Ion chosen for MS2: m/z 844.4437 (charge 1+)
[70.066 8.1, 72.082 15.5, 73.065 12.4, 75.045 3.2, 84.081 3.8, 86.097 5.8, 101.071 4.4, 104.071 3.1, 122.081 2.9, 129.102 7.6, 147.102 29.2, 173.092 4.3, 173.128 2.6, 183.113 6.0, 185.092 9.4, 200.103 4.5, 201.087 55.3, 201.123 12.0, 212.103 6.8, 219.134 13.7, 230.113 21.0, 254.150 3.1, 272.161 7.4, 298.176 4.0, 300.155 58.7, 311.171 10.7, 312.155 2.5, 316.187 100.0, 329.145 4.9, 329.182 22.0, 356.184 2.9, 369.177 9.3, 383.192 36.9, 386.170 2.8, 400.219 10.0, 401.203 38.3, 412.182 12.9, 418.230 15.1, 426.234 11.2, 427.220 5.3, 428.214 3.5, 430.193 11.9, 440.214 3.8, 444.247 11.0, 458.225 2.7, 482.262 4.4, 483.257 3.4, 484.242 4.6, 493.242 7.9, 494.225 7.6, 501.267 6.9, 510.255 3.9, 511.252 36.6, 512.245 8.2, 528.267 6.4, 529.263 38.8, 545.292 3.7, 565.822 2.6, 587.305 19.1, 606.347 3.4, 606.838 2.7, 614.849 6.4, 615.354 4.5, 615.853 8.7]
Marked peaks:
| m/z | ion |
|---|---|
| 219.13 | y2 +SL |
| 316.19 | y3 +P |
| 444.25 | y4 +Q |
| 545.29 | y5 +T |
| 201.09 | b2 +AE |
| 300.16 | b3 +V |
| 401.20 | b4 +T |
| 529.26 | b5 +Q |
| 201.12 | y2-H2O |
| 298.18 | y3-H2O |
| 426.23 | y4-H2O |
| 427.22 | y4-NH3 |
| 528.27 | y5-NH3 |
| 383.19 | b4-H2O |
| 511.25 | b5-H2O |
| 173.09 | a2 |
| 272.16 | a3 |
| 501.27 | a5 |
| 185.09 | internal PS |
| 212.10 | internal TQ-H2O |
| 230.11 | internal TQ |
| 311.17 | internal VTQ-H2O |
| 329.18 | internal VTQ |
| 458.23 | internal EVTQ |
| 70.07 | Imm-P |
| 72.08 | Imm-V |
| 86.10 | Imm-L/I |
| 101.07 | Imm-Q |
Best match: AEVTQPSL (confidence 99%)
Molecular formula: C36H61N9O14 | Monoisotopic mass: 843.4338 Da | Precursor error: +3.1 ppm | Explained intensity: 69% | Cleavages seen: 5 of 7 | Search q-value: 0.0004 | From protein: 5-hydroxymethyl-dUMP N-hydrolase (DNPH1, O43598) | Organism: Homo sapiens | Order taken from the database: A1-E2, S7-L8

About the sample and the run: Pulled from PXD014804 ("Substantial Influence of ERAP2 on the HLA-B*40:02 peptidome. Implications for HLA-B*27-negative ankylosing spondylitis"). Organism of origin: Homo sapiens. Sample conditions: strain: HMy2.C1R transfected with HLA-B*40:02; material: B lymphoblastoid cells; extract: HLA class I-bound peptides (W6/32 immunoaffinity, acid elution). The peptides under study were measured in the absence of a protease digestion step. MS2 spectra: HCD, acquired on Q Exactive.